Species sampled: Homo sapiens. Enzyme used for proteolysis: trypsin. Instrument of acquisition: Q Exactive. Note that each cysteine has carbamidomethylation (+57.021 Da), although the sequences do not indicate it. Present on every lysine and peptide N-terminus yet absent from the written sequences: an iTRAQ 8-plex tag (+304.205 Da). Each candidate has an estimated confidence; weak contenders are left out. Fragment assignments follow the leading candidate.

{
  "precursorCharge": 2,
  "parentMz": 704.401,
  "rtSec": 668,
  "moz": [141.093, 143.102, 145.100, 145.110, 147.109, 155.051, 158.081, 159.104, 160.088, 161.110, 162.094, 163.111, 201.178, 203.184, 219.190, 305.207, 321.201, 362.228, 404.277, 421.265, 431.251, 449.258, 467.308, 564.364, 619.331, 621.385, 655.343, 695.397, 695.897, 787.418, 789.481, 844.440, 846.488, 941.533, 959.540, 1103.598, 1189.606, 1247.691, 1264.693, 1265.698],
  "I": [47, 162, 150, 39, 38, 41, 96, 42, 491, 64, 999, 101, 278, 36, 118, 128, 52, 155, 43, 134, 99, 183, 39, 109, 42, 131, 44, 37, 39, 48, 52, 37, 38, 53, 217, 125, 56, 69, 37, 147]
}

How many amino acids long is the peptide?
A total of 9 residues.

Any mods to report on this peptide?
Yes, modified as follows: oxidation on P3 and oxidation on P8.

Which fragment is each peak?
m/z 362.228: b1
m/z 421.265: a2
m/z 431.251: b2-H2O
m/z 449.258: b2
m/z 564.364: y2
m/z 619.331: b4
m/z 621.385: y3
m/z 695.397: p-H2O++
m/z 695.897: p-NH3++
m/z 787.418: b6
m/z 789.481: y5
m/z 844.440: b7
m/z 846.488: y6
m/z 959.540: y7

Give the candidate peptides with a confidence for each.
GSP(+15.99)GPAGP(+15.99)K - 0.90

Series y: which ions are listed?
y2, y3, y5, y6 and y7.

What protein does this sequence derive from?
Collagen alpha-1(I) chain (COL1A1, P02452), residues 512 to 520.